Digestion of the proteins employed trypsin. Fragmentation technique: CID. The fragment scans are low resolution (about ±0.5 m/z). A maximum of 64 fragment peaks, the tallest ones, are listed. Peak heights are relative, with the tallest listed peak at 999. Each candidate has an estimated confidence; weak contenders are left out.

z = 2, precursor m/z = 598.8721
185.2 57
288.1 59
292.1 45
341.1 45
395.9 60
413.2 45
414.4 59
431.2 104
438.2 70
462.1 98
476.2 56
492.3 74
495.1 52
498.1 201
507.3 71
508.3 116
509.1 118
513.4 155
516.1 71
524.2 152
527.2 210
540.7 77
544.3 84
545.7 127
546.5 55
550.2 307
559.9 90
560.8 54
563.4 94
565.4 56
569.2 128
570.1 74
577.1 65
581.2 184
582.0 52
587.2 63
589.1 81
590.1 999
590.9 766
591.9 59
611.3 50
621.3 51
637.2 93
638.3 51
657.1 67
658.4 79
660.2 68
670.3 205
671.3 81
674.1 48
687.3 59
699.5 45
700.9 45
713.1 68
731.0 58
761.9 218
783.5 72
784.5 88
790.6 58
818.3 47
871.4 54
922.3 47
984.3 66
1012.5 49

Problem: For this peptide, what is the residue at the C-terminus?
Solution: Arginine, symbol R.

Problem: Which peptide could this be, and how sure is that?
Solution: ALAGTLTPAILR
Confidence in the match: very high, 99%
Other contenders: -

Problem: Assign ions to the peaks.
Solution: y2 +LR (288.1); y5 +PAI (569.2); y6 +T (670.3); y7 +L (783.5); y10 +AGT (1012.5); y11^2 +L (563.4); b2 +AL (185.2); b6 (527.2); b6-H2O (509.1); prec-H2O^2 (590.1); y6+i (671.3)

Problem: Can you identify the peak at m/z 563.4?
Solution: Assignment for m/z 563.4: y11^2, i.e. the last 11 residues (LAGTLTPAILR), charge 2+.